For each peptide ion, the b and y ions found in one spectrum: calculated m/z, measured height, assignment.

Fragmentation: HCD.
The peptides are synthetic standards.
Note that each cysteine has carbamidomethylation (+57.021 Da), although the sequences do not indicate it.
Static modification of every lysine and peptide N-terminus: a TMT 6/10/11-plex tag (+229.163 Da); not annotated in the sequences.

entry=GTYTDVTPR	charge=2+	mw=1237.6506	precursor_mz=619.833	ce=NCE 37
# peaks
(175.1190 | 120) (y1+);
(272.1717 | 160) (y2+);
(287.1917 | 60) (b1+);
(373.2194 | 40) (y3+);
(388.2393 | 80) (b2+);
(472.2878 | 680) (y4+);
(551.3027 | 100) (b3+);
(587.3148 | 30) (y5+);
(652.3503 | 80) (b4+);
(688.3624 | 30) (y6+);
(767.3773 | 1000) (b5+);
(851.4258 | 40) (y7+);
(866.4457 | 160) (b6+);
(952.4734 | 30) (y8+);
(967.4934 | 110) (b7+)

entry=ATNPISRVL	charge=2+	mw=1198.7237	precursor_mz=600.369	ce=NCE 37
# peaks
(132.1019 | 20) (y1+);
(231.1703 | 110) (y2+);
(301.2073 | 270) (b1+);
(342.7238 | 20) (y6++);
(387.2714 | 50) (y3+);
(402.2550 | 160) (b2+);
(474.3035 | 60) (y4+);
(485.2876 | 770) (b7++);
(516.2979 | 1000) (b3+);
(534.8218 | 190) (b8++);
(587.3875 | 20) (y5+);
(613.3507 | 60) (b4+);
(684.4403 | 270) (y6+);
(726.4348 | 240) (b5+);
(798.4832 | 120) (y7+);
(813.4668 | 100) (b6+);
(899.5309 | 260) (y8+)

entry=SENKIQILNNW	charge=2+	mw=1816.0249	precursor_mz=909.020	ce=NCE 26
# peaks
(205.0972 | 11) (y1+);
(317.2022 | 16) (b1+);
(319.1401 | 48) (y2+);
(433.1830 | 37) (y3+);
(446.2448 | 48) (b2+);
(515.8185 | 53) (b5++);
(546.2671 | 32) (y4+);
(560.2878 | 16) (b3+);
(579.8478 | 262) (b6++);
(636.3898 | 390) (b7++);
(659.3511 | 16) (y5+);
(692.9318 | 449) (b8++);
(749.9533 | 449) (b9++);
(787.4097 | 21) (y6+);
(806.9748 | 535) (b10++);
(900.4938 | 1000) (y7+);
(917.5457 | 53) (b4+);
(1030.6298 | 80) (b5+);
(1158.6884 | 91) (b6+);
(1257.7517 | 5) (y8+);
(1271.7723 | 91) (b7+);
(1371.7946 | 16) (y9+);
(1384.8564 | 70) (b8+);
(1498.8993 | 32) (b9+);
(1500.8372 | 11) (y10+)

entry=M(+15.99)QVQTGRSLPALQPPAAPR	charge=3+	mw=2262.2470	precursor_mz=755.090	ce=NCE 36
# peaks
(175.1190 | 185) (y1+);
(256.1530 | 74) (y5++);
(272.1717 | 185) (y2+);
(304.6794 | 185) (y6++);
(343.2088 | 74) (y3+);
(377.2056 | 74) (b1+);
(414.2459 | 37) (y4+);
(505.2642 | 37) (b2+);
(509.2956 | 74) (y10++);
(511.2987 | 185) (y5+);
(523.7844 | 74) (b7++);
(567.3004 | 74) (b8++);
(604.3326 | 74) (b3+);
(608.3515 | 1000) (y6+);
(609.3537 | 222) (y12++);
(623.8424 | 74) (b9++);
(707.8873 | 148) (b11++);
(715.9150 | 222) (y14++);
(736.4100 | 222) (y7+);
(764.4294 | 148) (b12++);
(766.4388 | 74) (y15++);
(828.4587 | 296) (b13++);
(830.4681 | 185) (y16++);
(833.4388 | 37) (b5+);
(849.4941 | 148) (y8+);
(880.0023 | 185) (y17++);
(920.5312 | 148) (y9+);
(944.0316 | 481) (y18++);
(1017.5840 | 1000) (y10+);
(1046.5614 | 37) (b7+);
(1130.6681 | 185) (y11+);
(1217.7001 | 296) (y12+)

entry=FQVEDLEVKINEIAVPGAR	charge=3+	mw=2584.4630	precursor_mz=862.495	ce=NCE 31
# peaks
(175.1190 | 200) (y1+);
(246.1561 | 10) (y2+);
(303.1775 | 10) (y3+);
(377.2386 | 210) (b1+);
(400.2303 | 540) (y4+);
(499.2987 | 80) (y5+);
(505.2972 | 170) (b2+);
(570.3358 | 130) (y6+);
(604.3656 | 100) (b3+);
(683.4199 | 220) (y7+);
(698.9273 | 160) (y11++);
(733.4082 | 100) (b4+);
(748.4615 | 450) (y12++);
(773.9477 | 450) (b9++);
(812.4625 | 90) (y8+);
(812.9828 | 90) (y13++);
(830.4897 | 370) (b10++);
(848.4351 | 700) (b5+);
(869.5248 | 1000) (y14++);
(887.5112 | 160) (b11++);
(926.5054 | 300) (y9+);
(927.0383 | 160) (y15++);
(952.0325 | 440) (b12++);
(961.5192 | 90) (b6+);
(991.5596 | 210) (y16++);
(1008.5745 | 230) (b13++);
(1039.5895 | 200) (y10+);
(1041.0939 | 200) (y17++);
(1044.0930 | 560) (b14++);
(1090.5618 | 250) (b7+);
(1093.6273 | 910) (b15++);
(1105.1232 | 260) (y18++);
(1170.6644 | 30) (b17++);
(1189.6302 | 70) (b8+);
(1206.1830 | 200) (b18++);
(1396.8474 | 60) (y11+)

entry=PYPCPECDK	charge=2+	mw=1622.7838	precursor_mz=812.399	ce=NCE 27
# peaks
(376.2757 | 850) (y1+);
(490.2863 | 1000) (b2+);
(491.3027 | 170) (y2+);
(567.7597 | 60) (y7++);
(651.3333 | 100) (y3+);
(747.3697 | 210) (b4+);
(877.4287 | 320) (y5+);
(973.4651 | 130) (b6+);
(1037.4594 | 40) (y6+);
(1133.4957 | 60) (b7+);
(1134.5121 | 770) (y7+);
(1248.5227 | 390) (b8+);
(1297.5754 | 50) (y8+)